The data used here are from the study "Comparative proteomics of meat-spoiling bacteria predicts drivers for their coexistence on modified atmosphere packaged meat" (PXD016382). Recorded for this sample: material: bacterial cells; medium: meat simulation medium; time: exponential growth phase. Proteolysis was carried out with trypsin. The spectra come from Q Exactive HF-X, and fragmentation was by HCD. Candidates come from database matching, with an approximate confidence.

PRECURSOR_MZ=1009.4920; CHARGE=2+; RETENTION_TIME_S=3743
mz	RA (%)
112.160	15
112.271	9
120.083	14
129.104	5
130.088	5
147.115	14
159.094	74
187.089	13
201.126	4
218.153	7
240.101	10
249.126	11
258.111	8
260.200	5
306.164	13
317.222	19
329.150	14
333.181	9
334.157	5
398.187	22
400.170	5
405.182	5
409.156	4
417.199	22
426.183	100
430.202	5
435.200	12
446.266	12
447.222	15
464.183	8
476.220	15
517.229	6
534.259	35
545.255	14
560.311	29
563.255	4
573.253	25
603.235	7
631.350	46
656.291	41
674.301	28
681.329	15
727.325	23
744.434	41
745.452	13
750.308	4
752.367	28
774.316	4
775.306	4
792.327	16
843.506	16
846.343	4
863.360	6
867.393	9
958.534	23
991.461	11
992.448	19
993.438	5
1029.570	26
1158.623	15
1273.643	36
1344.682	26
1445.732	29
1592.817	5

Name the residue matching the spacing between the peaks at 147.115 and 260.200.
The residue matching the gap of 113.085 is leucine or isoleucine (L/I), residue mass 113.084.

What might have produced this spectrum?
{"(-17.03)-QQWFTADEADVLANEGLK": "firm, 99%"}

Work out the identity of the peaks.
  147.115 y1
  260.200 y2
  317.222 y3
  446.266 y4
  560.311 y5
  631.350 y6
  744.434 y7
  843.506 y8
  958.534 y9
  1029.570 y10
  1158.623 y11
  1273.643 y12
  1344.682 y13
  1445.732 y14
  240.101 b2
  426.183 b3
  573.253 b4
  674.301 b5
  129.104 y1-18
  130.088 y1-17
  409.156 b3-17
  656.291 b5-18
  727.325 b6-18
  398.187 a3
  545.255 a4
  249.126 internal FT
  306.164 internal WF-28
  334.157 internal WF
  120.083 imm(F)
  159.094 imm(W)

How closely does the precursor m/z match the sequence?
Compared with the calculated m/z (1009.4787), the error amounts to +13.2 ppm.

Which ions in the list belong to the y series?
y1, y2, y3, y4, y5, y6, y7, y8, y9, y10, y11, y12, y13 and y14.